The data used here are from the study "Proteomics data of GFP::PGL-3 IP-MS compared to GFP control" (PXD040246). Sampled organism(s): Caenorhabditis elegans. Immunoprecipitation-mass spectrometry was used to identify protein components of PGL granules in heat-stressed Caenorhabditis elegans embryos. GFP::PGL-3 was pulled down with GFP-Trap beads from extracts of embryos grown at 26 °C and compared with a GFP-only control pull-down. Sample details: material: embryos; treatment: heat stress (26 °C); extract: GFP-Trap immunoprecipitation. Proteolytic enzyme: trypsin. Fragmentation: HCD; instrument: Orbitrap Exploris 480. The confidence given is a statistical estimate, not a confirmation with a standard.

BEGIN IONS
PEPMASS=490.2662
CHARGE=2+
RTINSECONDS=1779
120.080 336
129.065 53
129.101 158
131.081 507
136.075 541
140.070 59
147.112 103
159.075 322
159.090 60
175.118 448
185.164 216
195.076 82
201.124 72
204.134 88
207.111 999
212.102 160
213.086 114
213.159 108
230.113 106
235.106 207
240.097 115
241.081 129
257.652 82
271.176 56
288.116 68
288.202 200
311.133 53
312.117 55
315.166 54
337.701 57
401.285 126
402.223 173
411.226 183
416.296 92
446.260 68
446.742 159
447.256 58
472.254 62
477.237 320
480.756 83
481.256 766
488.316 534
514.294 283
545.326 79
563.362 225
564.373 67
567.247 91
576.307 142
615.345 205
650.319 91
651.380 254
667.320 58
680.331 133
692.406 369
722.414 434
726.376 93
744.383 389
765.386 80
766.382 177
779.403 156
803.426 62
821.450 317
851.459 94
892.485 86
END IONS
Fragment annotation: 175.118 [y1], 288.202 [y2], 401.285 [y3], 488.316 [y4], 651.380 [y5], 722.414 [y6], 851.459 [y7], 271.176 [y2-17], 240.097 [b2-18], 241.081 [b2-17], 311.133 [b3-18], 312.117 [b3-17], 230.113 [a2], 481.256 [prec-18^2], 136.075 [imm Y]
Best match: QEAYSLIR
How sure: very high, 99%
Modifications: none
Monoisotopic mass: 978.5134 Da
Intensity explained: 32%
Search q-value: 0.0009
Observed mass: 978.518 Da
Order taken from the database: none